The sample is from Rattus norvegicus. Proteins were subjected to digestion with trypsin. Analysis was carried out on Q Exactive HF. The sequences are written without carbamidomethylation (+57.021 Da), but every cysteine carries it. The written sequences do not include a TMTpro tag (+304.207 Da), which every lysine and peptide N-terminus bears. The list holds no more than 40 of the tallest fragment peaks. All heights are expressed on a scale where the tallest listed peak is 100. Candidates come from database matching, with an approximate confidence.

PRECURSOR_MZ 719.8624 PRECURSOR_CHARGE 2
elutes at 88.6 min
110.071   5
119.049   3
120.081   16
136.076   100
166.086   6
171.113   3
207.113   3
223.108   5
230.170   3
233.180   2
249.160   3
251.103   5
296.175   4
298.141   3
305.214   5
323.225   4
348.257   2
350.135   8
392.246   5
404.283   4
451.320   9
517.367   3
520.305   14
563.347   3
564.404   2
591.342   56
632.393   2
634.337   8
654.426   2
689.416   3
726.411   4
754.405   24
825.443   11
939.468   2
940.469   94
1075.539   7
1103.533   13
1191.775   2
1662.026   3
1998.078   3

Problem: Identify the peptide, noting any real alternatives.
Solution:
1. SQAYADYIGF, probability 0.99

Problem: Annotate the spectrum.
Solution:
120.081 immonium F
136.076 immonium Y
166.086 y1
171.113 internal IG
223.108 y2
305.214 intact tag
350.135 internal YAD
392.246 b1
520.305 b2
563.347 a3
591.342 b3
726.411 a4
754.405 b4
825.443 b5
940.469 b6
1075.539 a7
1103.533 b7

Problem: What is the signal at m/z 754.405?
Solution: m/z 754.405 is identified as b4, representing the first 4 residues (SQAY), charge 1+.

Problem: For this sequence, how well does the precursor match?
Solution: m/z calculated: 719.8623. Resulting error: +0.1 ppm.

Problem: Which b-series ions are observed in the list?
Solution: b1, b2, b3, b4, b5, b6 and b7.